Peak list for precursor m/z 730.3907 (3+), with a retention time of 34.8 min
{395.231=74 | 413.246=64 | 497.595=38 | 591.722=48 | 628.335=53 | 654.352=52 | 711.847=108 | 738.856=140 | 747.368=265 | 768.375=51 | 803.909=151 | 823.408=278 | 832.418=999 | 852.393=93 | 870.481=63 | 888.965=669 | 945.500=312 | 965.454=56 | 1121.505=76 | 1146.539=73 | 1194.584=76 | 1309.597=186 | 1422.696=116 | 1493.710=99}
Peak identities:
y9	1194.584
y10	1309.597
y11	1422.696
y11^2+	711.847
y12	1493.710
y12^2+	747.368
y13^2+	803.909
y14^2+	832.418
y15^2+	888.965
y16^2+	945.500
b4	413.246
y12-NH3^2+	738.856
y14-H2O^2+	823.408
b4-H2O	395.231
Candidate: EAVLIGIALDDEKREEFNK, good
Molecular formula: C96H157N25O33 | Monoisotopic mass: 2188.1376 Da | Mass error: +5.8 ppm | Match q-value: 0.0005 | Observed mass: 2188.150 Da | Stretches of unproven order: E1-V3, D11-K19

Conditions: The analysed material came from Arabidopsis thaliana. Conditions of this sample: strain: Col-0; time: 2.5 weeks growth; medium: soil, 16 hour photoperiod. The digestion used trypsin. Acquisition instrument: Q Exactive.